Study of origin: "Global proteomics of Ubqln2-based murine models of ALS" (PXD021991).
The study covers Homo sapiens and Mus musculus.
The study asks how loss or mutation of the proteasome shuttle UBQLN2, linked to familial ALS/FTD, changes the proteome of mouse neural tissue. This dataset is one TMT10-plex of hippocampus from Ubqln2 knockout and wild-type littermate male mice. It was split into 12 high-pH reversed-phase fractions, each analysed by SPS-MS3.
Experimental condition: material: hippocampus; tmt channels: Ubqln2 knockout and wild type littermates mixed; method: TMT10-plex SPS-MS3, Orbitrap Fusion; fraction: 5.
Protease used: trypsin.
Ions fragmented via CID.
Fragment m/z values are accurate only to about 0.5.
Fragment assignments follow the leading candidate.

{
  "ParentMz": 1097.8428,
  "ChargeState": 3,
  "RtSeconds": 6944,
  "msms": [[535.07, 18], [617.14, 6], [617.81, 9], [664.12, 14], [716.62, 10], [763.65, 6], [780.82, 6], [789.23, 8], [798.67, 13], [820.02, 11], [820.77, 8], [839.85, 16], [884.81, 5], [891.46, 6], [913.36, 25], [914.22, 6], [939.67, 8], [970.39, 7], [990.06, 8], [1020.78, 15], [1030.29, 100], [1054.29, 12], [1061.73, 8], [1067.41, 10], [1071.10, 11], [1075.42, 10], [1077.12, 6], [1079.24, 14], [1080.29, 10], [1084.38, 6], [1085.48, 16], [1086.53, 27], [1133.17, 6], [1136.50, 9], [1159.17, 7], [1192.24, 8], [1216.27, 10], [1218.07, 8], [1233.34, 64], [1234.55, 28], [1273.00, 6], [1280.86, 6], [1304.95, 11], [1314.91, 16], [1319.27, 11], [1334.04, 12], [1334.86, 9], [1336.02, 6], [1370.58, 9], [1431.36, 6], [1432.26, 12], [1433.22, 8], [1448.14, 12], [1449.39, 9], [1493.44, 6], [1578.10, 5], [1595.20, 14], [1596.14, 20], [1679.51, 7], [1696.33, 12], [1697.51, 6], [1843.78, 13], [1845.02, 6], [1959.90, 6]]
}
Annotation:
535.07,y4
664.12,y5 +E
820.02,y7 +GV
891.46,y8 +A
1136.50,y11 +SGT
1233.34,y12 +P
617.14,y12 2+
1133.17,b9
1319.27,b11 +GE
1432.26,b12 +L
1843.78,b15 +YTF
1030.29,b17 2+ +NT
1314.91,b24 2+
1493.44,b27 2+ +ETQ
1216.27,y12-NH3
1431.36,y14-NH3
1679.51,y16-NH3
913.36,b15-H2O 2+
970.39,b16-H2O 2+
1020.78,b17-H2O 2+
716.62,b12 2+ or y14-NH3 2+
839.85,b14-H2O 2+ or y16-H2O 2+
1696.33,y16 or b14
1433.22,b12 isotope
Putative IDs:
#1 [TMT6plex]-ESPSSTEADGELYTFNTPSGTAGVETQMR (near certain, 99%)
Formula: C135[13C]4H216N35[15N]O54S
Calculated mass: 3290.5088 Da
Precursor error: -0.7 ppm
Matched intensity: 51%
From protein: GRB2-associated-binding protein 1 (Gab1, Q9QYY0)
Precursor neutral mass: 3290.507 Da
Residues whose order the peaks leave open: E1-D9, G10-E11, Y13-F15, N16-T17, S19-T21, G23-V24, T26-Q27, M28-R29